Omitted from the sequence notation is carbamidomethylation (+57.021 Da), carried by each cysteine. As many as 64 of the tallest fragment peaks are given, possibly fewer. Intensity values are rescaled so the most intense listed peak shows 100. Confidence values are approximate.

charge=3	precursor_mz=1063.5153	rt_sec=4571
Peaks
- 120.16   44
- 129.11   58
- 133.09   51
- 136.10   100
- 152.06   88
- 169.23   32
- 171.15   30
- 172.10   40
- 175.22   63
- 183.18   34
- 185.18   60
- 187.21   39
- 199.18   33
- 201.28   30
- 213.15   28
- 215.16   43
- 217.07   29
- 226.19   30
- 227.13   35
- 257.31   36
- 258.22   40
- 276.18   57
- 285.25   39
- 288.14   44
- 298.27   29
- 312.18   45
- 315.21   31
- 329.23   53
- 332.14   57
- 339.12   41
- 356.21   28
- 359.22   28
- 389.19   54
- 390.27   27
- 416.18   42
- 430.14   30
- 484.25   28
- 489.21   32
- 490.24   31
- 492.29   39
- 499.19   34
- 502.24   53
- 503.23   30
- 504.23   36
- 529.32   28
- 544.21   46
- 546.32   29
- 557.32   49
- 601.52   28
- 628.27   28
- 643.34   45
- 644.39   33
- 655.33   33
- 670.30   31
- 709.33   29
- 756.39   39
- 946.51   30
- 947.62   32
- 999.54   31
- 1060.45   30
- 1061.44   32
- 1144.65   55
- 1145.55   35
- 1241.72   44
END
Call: GNCDSEVDQM[+15.9949]LLHFPITAPW[+3.9949]QQVLLEK (speculative)
Precursor neutral mass: 3187.524 Da
Ions assigned: 129.11 is y1-18, 332.14 is b3, 276.18 is y2, 1144.65 is y9, 389.19 is y3, 502.24 is y4, 120.16 is imm F, 172.10 is b2, 1145.55 is y9 13C, 601.52 is y5, 484.25 is y4-18

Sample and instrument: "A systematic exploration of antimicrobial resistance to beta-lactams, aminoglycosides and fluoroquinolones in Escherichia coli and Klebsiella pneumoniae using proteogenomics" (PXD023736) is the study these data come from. The sample originates from Escherichia coli. The sample: material: cell pellet; medium: Mueller-Hinton II broth; time: overnight culture. Protease: trypsin. Instrument = Orbitrap Fusion Lumos; fragmentation = HCD. Fragment m/z values are accurate only to about 0.5.